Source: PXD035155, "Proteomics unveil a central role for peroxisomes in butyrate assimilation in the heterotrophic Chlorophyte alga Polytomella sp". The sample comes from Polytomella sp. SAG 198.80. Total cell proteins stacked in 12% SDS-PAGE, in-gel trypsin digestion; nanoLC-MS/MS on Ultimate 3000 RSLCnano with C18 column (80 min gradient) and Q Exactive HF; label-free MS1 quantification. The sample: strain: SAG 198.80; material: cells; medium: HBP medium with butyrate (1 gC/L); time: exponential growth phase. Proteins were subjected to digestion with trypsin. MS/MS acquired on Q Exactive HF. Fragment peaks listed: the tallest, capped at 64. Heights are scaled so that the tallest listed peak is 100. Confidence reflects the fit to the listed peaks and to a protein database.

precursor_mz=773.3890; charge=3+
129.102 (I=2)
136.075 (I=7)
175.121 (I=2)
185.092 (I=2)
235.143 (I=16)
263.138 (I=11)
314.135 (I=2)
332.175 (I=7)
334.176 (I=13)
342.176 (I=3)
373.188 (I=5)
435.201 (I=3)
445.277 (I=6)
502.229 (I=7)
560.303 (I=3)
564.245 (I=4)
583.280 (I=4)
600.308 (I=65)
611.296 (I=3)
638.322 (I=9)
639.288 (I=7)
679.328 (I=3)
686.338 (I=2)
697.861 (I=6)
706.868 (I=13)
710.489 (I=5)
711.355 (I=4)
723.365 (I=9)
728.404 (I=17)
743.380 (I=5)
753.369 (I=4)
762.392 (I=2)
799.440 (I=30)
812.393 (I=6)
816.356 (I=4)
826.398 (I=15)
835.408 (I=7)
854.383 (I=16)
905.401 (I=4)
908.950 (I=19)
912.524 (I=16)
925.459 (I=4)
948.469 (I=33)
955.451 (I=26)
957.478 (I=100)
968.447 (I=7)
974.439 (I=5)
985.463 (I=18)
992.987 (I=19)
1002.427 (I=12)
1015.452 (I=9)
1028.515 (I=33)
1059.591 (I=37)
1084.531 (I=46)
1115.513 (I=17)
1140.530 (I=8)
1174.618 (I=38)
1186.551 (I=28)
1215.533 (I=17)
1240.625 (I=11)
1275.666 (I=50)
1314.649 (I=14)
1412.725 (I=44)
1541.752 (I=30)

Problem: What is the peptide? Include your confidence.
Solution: YVAAPFQEHTDFLAKPAAGER [0.99]

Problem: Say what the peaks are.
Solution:
136.08 imm Y
175.12 y1
235.14 a2
263.14 b2
334.18 b3
373.19 int(PFQ)
502.23 int(PFQE)
583.28 y6-NH3
600.31 y6
639.29 int(PFQEH)
697.86 y13-H2O²⁺
706.87 y13²⁺
728.40 y7
799.44 y8
908.95 y16²⁺
912.52 y9
948.47 y17-H2O²⁺
957.48 y17²⁺
992.99 y18²⁺
1028.52 y19²⁺
1059.59 y10
1174.62 y11
1275.67 y12
1412.73 y13

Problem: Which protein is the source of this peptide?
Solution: Small ribosomal subunit protein uS5 (PPAR00522_LOCUS13820, A0A7S0V6W1, Polytomella parva), residues 240 to 260.

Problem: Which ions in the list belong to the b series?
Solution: b2 and b3.

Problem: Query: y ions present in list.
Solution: y1, y6, y7, y8, y9, y10, y11, y12, y13, y16, y17, y18 and y19.

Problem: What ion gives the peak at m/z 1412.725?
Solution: m/z 1412.725 represents y13, namely the last 13 residues (HTDFLAKPAAGER), charge 1+.